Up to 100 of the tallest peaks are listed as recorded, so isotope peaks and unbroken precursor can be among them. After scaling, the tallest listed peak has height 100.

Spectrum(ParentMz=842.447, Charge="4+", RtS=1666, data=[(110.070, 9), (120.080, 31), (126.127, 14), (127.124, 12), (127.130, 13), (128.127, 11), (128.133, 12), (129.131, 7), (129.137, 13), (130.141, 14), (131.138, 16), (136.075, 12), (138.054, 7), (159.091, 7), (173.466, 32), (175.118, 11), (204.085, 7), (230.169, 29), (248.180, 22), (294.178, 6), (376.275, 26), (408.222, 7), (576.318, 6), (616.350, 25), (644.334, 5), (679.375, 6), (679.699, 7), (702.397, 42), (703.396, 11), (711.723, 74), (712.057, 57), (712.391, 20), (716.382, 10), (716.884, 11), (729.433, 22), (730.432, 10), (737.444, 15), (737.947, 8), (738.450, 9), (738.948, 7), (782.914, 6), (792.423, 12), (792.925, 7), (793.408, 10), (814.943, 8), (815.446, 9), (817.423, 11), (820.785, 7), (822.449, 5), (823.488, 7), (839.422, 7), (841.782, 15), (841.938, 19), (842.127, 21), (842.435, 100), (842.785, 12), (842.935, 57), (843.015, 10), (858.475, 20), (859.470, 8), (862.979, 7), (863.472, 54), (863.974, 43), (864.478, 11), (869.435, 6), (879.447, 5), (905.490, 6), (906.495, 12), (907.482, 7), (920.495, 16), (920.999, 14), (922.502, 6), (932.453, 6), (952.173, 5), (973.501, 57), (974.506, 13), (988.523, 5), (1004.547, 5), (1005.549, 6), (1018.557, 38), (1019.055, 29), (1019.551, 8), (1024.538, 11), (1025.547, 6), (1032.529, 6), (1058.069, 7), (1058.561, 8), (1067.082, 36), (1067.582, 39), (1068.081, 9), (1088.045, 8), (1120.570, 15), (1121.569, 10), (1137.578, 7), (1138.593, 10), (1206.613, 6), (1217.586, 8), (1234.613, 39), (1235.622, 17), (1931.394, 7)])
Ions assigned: immonium F = 120.08, tag reporter = 126.13, tag reporter = 127.12, tag reporter = 127.13, tag reporter = 128.13, tag reporter = 128.13, tag reporter = 129.13, tag reporter = 129.14, tag reporter = 130.14, tag reporter = 131.14, intact tag = 230.17, int(PPV) = 294.18, y(1)+ = 376.28, int(NPPV) = 408.22, b(4)+ = 616.35, y(14)+++ = 679.38, y(4)+ = 702.40, y(4)+ isotope = 703.40, y(15)+++ = 711.72, y(15)+++ isotope = 712.06, y(15)+++ 2nd isotope = 712.39, y(21)++++ = 716.88, b(5)+ = 729.43, b(5)+ isotope = 730.43, y(10)++ = 814.94, y(10)++ isotope = 815.45, y(5)+ = 817.42, b(6)+ = 858.48, y(11)++ = 863.47, y(11)++ isotope = 863.97, y(11)++ 2nd isotope = 864.48, y(12)++ = 920.50, y(12)++ isotope = 921.00, y(6)+ = 932.45, b(7)+ = 973.50, b(7)+ isotope = 974.51, y(14)++ = 1018.56, y(14)++ isotope = 1019.06, y(14)++ 2nd isotope = 1019.55, y(15)-H2O++ = 1058.07, y(15)++ = 1067.08, y(15)++ isotope = 1067.58, y(15)++ 2nd isotope = 1068.08, b(8)+ = 1120.57, b(8)+ isotope = 1121.57, a(9)+ = 1206.61, b(9)-NH3+ = 1217.59, b(9)+ = 1234.61, b(9)+ isotope = 1235.62
Assignment: [TMT6plex]-EGSLLEDFNPPVNPPK[TMT6plex]EIDDPNDK[TMT6plex] - 0.99
Modified residues: a TMT 6/10/11-plex tag on the N-terminus, a TMT 6/10/11-plex tag on K16 and a TMT 6/10/11-plex tag on K24
Bonds covered: 15 of 23
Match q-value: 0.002
Taxon: Chaetomium thermophilum
Residues the ladder does not order: E1-S3, P11-V12, P15-I18, P21-D23

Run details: The sample under study is from Thermochaetoides thermophila. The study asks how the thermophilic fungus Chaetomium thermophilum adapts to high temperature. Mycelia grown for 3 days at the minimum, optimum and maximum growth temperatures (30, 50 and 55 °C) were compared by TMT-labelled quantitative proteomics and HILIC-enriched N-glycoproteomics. Experimental condition: strain: CGMCC 3.17990; material: mycelium; medium: CCM medium; time: 3 days growth; temperature: 30, 50 and 55 °C mixed in one TMT set; fraction: 8. Digest: trypsin. Run on Q Exactive Plus, fragmented with HCD.